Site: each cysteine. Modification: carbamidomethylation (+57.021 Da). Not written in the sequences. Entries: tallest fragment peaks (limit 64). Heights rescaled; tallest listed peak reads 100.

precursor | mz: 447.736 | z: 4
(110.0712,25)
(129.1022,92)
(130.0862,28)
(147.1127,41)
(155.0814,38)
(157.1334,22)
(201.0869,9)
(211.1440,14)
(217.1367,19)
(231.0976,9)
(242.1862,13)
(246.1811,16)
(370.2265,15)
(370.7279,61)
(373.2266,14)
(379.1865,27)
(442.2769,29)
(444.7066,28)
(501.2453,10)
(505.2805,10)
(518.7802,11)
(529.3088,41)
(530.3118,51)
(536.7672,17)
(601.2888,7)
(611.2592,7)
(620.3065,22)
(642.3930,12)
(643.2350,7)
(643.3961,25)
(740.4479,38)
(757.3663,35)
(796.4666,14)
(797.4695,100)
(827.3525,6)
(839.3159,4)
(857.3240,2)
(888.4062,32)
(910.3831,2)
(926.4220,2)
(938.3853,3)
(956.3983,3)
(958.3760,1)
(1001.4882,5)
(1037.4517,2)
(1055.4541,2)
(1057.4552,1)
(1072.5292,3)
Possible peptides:
1. LKMLTEAIMHDCVVK - secure, 99%
Formula: C77H134N20O22S3; Share of listed intensity explained: 44%; Bonds covered: 11 of 14; Observed mass: 1786.915 Da
Annotation:
  110.0712 immonium H
  129.1022 y1-H2O
  130.0862 y1-NH3
  147.1127 y1
  242.1862 b2
  246.1811 y2
  373.2266 b3
  379.1865 y6++
  444.7066 y7++
  501.2453 y8++
  505.2805 y4
  536.7672 y9++
  601.2888 y10++
  620.3065 y5
  757.3663 y6
  888.4062 y7
  1001.4882 y8
  1072.5292 y9

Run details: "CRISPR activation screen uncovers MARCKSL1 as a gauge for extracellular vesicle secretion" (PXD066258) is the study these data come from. Organism(s): Homo sapiens. Cleaved with trypsin. Fragmentation mode: HCD.